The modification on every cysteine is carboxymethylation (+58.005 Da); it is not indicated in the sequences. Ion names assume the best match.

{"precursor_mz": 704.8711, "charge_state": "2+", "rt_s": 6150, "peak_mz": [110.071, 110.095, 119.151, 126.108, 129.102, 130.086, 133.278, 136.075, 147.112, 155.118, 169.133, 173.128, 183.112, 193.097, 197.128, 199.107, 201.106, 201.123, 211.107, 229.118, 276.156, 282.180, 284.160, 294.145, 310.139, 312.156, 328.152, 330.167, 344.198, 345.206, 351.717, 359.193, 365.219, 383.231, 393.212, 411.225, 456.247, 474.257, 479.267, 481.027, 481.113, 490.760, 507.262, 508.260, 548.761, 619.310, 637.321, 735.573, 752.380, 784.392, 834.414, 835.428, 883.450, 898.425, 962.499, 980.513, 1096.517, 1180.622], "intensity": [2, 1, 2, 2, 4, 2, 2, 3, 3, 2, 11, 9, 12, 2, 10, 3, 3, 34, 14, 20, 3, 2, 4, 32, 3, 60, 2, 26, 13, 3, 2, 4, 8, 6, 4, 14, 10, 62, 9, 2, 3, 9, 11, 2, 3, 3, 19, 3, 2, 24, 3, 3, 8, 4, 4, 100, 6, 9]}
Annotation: [(147.112, "y1"), (276.156, "y2"), (474.257, "y4"), (637.321, "y5"), (784.392, "y6"), (883.450, "y7"), (980.513, "y8"), (490.760, "y8^2"), (1180.622, "y10"), (229.118, "b2"), (330.167, "b3"), (129.102, "y1-H2O"), (130.086, "y1-NH3"), (359.193, "y3-H2O"), (456.247, "y4-H2O"), (619.310, "y5-H2O"), (962.499, "y8-H2O"), (211.107, "b2-H2O"), (312.156, "b3-H2O"), (411.225, "b4-H2O"), (201.123, "a2"), (169.133, "internal VP-CO"), (197.128, "internal VP"), (199.107, "internal PT"), (310.139, "internal PTE-H2O"), (328.152, "internal PTE"), (344.198, "internal PVF"), (507.262, "internal PVFY"), (136.075, "Imm-Y")]
Rank 1: EVTVPVFYPTEK - firm, 99%
PTMs: none
Mass error: -0.7 ppm
Intensity explained: 78%
Bonds covered: 9 of 11
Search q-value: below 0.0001
Observed mass: 1407.728 Da
Order not fixed by the main ion series: E1-V2, P9-T10

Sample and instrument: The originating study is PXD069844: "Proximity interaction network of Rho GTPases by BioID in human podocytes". Organism of origin: Homo sapiens. Proteins were subjected to digestion with trypsin. Measured on Orbitrap Fusion.